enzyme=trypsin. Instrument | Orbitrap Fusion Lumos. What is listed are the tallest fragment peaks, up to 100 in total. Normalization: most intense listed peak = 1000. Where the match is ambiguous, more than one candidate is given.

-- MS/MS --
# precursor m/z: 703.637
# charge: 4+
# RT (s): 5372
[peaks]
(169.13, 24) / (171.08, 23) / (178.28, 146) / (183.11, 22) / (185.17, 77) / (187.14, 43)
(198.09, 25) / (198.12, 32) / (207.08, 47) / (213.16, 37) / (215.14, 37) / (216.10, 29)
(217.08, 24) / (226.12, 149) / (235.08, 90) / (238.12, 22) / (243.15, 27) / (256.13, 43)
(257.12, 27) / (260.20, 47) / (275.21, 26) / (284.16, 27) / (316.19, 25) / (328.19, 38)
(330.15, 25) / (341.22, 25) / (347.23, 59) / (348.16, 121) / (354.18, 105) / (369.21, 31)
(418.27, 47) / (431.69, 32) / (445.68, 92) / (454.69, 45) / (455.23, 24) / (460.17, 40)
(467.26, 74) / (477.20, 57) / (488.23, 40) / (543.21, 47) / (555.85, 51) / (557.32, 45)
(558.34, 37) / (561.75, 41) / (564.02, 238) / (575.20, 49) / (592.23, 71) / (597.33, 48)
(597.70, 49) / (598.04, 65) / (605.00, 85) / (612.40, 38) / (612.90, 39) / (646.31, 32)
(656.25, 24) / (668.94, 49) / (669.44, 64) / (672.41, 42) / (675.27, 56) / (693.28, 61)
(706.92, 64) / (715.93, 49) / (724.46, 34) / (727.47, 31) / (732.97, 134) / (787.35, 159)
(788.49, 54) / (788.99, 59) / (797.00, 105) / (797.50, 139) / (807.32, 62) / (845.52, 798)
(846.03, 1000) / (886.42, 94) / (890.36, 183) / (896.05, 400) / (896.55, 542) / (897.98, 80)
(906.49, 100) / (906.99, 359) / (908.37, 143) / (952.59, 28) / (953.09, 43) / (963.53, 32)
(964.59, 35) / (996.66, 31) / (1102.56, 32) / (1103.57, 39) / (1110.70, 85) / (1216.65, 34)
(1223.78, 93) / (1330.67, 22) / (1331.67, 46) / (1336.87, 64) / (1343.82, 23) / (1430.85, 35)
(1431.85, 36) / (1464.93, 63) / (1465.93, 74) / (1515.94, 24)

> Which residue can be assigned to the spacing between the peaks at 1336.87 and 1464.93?
With a residue mass of 128.06, glutamine (Q) matches the gap of 128.06.

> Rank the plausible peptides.
M[+15.9949]SIQDTESITPQQLINIRPVIASIK
Confidence in the match: 0.99

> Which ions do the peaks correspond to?
b2-CH4SO: 171.08
a2: 207.08
b2: 235.08
y2: 260.20
b3-CH4SO: 284.16
b3-H2O: 330.15
int LIN: 341.22
y3: 347.23
b3: 348.16
int PQQ: 354.18
y4: 418.27
int TPQQ: 455.23
int PQQL: 467.26
y10++: 555.85
y15+++: 564.02
y16+++: 597.70
y16+++ iso1: 598.04
y11++: 612.40
y11++ iso1: 612.90
y12++: 668.94
y12++ iso1: 669.44
b6-NH3: 675.27
y13-NH3++: 724.46
y7: 727.47
y13++: 732.97
y14-NH3++: 788.49
y14-NH3++ iso1: 788.99
y14++: 797.00
y14++ iso1: 797.50
y15++: 845.52
y15++ iso1: 846.03
b8-H2O: 890.36
y16++: 896.05
y16++ iso1: 896.55
b8: 908.37
y17++: 952.59
y17++ iso1: 953.09
y9: 996.66
y10: 1110.70
y11: 1223.78
y12: 1336.87
y13: 1464.93
y13 iso1: 1465.93